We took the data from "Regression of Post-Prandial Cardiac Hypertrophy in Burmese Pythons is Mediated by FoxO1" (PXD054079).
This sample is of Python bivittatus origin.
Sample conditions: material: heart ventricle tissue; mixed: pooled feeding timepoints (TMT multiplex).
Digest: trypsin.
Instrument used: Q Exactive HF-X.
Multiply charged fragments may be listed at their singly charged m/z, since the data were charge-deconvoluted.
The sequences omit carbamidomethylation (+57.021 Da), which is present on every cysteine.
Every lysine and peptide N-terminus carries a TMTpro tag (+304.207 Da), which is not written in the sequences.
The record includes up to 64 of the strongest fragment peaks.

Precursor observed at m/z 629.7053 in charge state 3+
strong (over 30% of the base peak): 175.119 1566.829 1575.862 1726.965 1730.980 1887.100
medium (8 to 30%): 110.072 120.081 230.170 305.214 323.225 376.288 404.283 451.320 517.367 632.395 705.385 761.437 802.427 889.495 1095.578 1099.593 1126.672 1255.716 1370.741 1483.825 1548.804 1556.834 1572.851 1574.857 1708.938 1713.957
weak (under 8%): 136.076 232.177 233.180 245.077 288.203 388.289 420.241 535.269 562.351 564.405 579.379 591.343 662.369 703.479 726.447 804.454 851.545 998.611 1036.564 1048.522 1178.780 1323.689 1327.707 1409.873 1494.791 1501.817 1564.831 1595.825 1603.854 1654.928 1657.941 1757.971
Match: VIDEQFMLKR (firm)
Mods: only the fixed ones | Calculated monoisotopic mass: 1886.0945 Da | Matched intensity: 37% | Cleavages seen: 7 of 9 | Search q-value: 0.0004 | From protein: Very long-chain specific acyl-CoA dehydrogenase, mitochondrial (ACADVL, A0A9F2RBI8) | Position in protein: 571-580 | Organism: Python bivittatus | Residues the ladder does not order: M7-K9
Marked peaks:
175.119 → y1
851.545 → y4
998.611 → y5
1126.672 → y6
1255.716 → y7
1370.741 → y8
1483.825 → y9
404.283 → b1
517.367 → b2
632.395 → b3
761.437 → b4
889.495 → b5
1036.564 → b6
703.479 → y3-NH3
376.288 → a1
1887.100 → precursor
120.081 → imm. F
305.214 → cleaved tag